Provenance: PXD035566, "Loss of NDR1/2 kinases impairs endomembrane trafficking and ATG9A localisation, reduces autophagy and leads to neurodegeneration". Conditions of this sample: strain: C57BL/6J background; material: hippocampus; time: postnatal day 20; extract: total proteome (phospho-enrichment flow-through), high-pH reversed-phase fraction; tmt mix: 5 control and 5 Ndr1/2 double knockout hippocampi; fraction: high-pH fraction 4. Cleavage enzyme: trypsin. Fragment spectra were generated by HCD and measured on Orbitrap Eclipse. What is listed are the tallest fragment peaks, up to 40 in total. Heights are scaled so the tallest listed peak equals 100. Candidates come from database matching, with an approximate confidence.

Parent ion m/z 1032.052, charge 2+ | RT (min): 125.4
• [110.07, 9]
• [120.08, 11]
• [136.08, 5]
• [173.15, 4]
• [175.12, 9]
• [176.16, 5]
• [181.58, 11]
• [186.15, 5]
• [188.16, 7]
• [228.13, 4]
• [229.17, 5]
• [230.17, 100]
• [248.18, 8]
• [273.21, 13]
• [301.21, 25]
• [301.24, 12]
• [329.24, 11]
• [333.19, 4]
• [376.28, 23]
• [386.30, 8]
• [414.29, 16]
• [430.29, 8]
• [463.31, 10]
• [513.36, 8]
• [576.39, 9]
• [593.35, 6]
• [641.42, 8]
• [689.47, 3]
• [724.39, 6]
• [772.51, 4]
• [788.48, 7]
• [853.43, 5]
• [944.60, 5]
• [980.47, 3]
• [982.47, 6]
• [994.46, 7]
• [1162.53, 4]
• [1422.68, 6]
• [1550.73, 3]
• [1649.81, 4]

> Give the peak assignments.
175.12,y1
333.19,y3
1162.53,y10
1422.68,y12
1550.73,y13
1649.81,y14
301.21,b1
414.29,b2
513.36,b3
641.42,b4
788.48,b5
273.21,a1
386.30,a2
120.08,immonium F
230.17,whole tag

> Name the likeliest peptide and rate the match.
[TMT6plex]-AIVQFLEINQSEEASR 0.99
Likely interfering peptide: [TMT6plex]-VTYMEEERNFTTEQVTAM[Oxidation]LLSK[TMT6plex]/3 at m/z 1032.20, with y1 376.28, b2 430.29, y2 463.31, y3 576.39, b3 593.35, y4 689.47, b4 724.39, b5 853.43, b6 982.47